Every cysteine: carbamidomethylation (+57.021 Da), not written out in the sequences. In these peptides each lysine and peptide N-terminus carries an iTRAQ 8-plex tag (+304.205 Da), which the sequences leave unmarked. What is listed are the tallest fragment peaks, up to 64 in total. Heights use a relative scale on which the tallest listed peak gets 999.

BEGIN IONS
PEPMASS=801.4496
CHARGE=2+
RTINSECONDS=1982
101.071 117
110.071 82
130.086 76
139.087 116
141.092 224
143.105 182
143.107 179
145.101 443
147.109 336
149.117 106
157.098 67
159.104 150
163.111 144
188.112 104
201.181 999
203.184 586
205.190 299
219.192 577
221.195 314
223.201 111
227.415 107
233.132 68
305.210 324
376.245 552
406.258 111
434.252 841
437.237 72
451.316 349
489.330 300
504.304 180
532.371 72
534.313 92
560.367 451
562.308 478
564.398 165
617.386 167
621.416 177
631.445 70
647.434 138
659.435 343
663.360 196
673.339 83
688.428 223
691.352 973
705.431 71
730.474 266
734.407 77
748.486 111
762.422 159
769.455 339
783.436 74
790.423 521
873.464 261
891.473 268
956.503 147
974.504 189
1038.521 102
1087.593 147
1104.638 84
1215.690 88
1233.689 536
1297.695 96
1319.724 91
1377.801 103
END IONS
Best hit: EQEVTM[Oxidation]LK - confident, 99%
Theoretical neutral mass: 1600.8956 Da
Explained intensity: 39%
Observed mass: 1600.885 Da
Fragment ions:
691.352 b3
434.252 b1
790.423 b4
562.308 b2
451.316 y1
769.455 parent-CH4SO²⁺
305.210 tag ion
891.473 b5
873.464 b5-H2O
663.360 a3
974.504 b6-CH4SO
564.398 y2
762.422 a4
1087.593 b7-CH4SO
647.434 y3-CH4SO
101.071 imm Q
748.486 y4-CH4SO
406.258 a1
1038.521 b6
534.313 a2
673.339 b3-H2O

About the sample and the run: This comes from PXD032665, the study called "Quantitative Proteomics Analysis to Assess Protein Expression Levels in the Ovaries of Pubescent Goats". The sample was taken from Capra hircus. Enzyme: trypsin. What were the spectra measured on? Q Exactive HF.